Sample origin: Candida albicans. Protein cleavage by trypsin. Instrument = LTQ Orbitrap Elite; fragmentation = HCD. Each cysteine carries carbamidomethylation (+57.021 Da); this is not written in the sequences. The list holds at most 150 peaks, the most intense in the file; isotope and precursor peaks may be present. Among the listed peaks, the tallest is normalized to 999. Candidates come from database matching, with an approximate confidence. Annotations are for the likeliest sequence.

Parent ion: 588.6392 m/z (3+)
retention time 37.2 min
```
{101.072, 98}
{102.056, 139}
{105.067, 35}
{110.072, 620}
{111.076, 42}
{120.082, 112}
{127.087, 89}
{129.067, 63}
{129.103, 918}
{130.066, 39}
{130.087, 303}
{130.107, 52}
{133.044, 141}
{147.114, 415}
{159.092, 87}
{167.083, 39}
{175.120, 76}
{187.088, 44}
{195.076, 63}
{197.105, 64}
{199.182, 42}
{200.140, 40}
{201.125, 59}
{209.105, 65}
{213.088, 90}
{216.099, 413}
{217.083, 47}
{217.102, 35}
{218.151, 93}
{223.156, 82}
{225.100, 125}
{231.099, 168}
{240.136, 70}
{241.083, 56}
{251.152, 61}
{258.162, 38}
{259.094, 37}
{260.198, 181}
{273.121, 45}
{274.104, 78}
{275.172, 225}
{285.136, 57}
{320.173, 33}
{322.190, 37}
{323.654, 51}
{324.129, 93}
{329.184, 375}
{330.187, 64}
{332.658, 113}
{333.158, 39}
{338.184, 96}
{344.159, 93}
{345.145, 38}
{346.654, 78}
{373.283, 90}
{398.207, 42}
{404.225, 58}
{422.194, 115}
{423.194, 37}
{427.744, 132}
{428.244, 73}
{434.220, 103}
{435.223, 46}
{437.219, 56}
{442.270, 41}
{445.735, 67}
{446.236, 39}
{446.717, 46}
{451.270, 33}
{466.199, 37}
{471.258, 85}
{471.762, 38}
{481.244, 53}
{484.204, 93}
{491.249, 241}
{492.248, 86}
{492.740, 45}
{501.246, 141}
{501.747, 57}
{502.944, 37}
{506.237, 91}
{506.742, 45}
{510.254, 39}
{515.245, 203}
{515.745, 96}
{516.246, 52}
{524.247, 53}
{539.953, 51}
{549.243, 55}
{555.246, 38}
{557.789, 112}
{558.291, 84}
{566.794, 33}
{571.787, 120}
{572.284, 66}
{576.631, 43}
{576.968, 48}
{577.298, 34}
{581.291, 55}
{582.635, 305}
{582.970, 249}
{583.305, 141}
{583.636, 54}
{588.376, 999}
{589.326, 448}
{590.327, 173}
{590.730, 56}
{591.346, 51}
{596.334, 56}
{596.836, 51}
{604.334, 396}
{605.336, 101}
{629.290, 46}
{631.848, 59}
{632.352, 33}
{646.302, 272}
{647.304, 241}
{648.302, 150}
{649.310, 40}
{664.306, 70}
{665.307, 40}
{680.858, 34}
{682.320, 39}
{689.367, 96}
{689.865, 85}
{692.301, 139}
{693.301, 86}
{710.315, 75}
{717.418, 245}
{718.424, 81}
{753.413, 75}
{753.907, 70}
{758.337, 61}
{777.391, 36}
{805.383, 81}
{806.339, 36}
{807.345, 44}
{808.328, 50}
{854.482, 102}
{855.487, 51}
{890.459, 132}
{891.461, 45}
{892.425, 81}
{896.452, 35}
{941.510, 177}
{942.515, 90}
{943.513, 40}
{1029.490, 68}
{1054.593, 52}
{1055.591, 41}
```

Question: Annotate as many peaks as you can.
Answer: {"147.11": "y1 +K", "218.15": "y2 +A", "275.17": "y3 +G", "491.25": "y5 +SE", "604.33": "y6 +I", "717.42": "y7 +I", "854.48": "y8 +H", "427.74": "y8++", "941.51": "y9 +S", "471.26": "y9++", "1054.59": "y10 +I", "596.33": "y11++ +H", "631.85": "y12++ +A", "689.37": "y13++ +D", "753.41": "y14++ +K", "259.09": "b2 +EE", "710.32": "b6", "524.25": "b9++ +ISH", "680.86": "b12++ +IIS", "129.10": "y1-H2O", "130.09": "y1-NH3", "200.14": "y2-H2O", "201.13": "y2-NH3", "241.08": "b2-H2O", "484.20": "b4-H2O", "555.25": "b5-H2O", "692.30": "b6-H2O", "346.65": "b6-H2O++", "805.38": "b7-H2O", "892.43": "b8-H2O", "446.72": "b8-H2O++", "1029.49": "b9-H2O", "515.25": "b9-H2O++", "571.79": "b10-H2O++", "102.06": "a1", "231.10": "a2", "682.32": "a6", "582.64": "precursor-H2O+++", "101.07": "int(GA-CO)", "129.07": "int(GA)", "197.11": "int(SH-CO)", "209.11": "int(AH)", "217.08": "int(SE)", "223.16": "int(HI-CO)", "225.10": "int(SH)", "251.15": "int(HI)", "274.10": "int(SEG)", "320.17": "int(HIS-H2O)", "322.19": "int(AHI)", "338.18": "int(HIS)", "345.15": "int(SEGA)", "437.22": "int(DAHI)", "451.27": "int(ISHI)", "110.07": "imm H", "111.08": "imm H isotope", "130.11": "y1-H2O isotope", "428.24": "y8++ isotope", "471.76": "y9++ isotope", "492.25": "y5 isotope", "515.75": "b9-H2O++ isotope", "516.25": "b9-H2O++ 2nd isotope", "572.28": "b10-H2O++ isotope", "582.97": "precursor-H2O+++ isotope", "583.31": "precursor-H2O+++ 2nd isotope", "583.64": "precursor-H2O+++ 3rd isotope", "596.84": "y11++ isotope", "605.34": "y6 isotope", "632.35": "y12++ isotope", "689.87": "y13++ isotope", "693.30": "b6-H2O isotope", "718.42": "y7 isotope", "855.49": "y8 isotope", "942.52": "y9 isotope", "943.51": "y9 2nd isotope", "1055.59": "y10 isotope"}

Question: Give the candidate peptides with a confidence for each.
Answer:
  EEKDAHISHIISEGAK (very high, 99%)
Likely also present: LTHEITSNIEEDHTK (3+, m/z 589.63): b4 481.24, y5 629.29, y6 758.34, b8 896.45